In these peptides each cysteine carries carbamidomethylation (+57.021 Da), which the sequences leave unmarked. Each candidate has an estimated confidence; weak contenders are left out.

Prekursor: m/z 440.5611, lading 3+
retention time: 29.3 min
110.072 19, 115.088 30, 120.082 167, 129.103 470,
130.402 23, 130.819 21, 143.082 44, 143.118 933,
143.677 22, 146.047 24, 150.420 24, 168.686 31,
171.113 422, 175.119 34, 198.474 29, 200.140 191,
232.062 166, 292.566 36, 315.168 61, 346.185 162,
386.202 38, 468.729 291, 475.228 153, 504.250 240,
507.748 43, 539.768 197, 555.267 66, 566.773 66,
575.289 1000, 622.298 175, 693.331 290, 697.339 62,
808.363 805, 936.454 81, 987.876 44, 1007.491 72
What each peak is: 175.119 is y1 +R, 346.185 is y3 +NG, 475.228 is y4 +E, 622.298 is y5 +F, 693.331 is y6 +A, 808.363 is y7 +D, 936.454 is y8 +K, 468.729 is y8++, 1007.491 is y9 +A, 504.250 is y9++, 539.768 is y10++ +A, 575.289 is y11++ +A, 171.113 is b2 +AV, 566.773 is y11-NH3++, 143.118 is a2, 115.088 is int. AA-CO, 143.082 is int. AA, 200.140 is int. AK, 315.168 is int. AKD, 386.202 is int. AAKD, 120.082 is imm(F)
Sequences that fit:
1. AVAAAKDAFENGR (confident)
Modified residues: none
Molecular formula: C56H90N18O19
Calculated mass: 1318.6630 Da
Precursor mass error: -1.1 ppm
Matched intensity: 83%
Protein match: Cytosolic 10-formyltetrahydrofolate dehydrogenase (ALDH1L1, O75891)
Location: 464-476
Observed mass: 1318.661 Da
Order not fixed by the main ion series: A1-V2, N11-G12

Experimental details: The sample is from Homo sapiens. Enzymatic digestion was performed using trypsin. Fragmentation | HCD.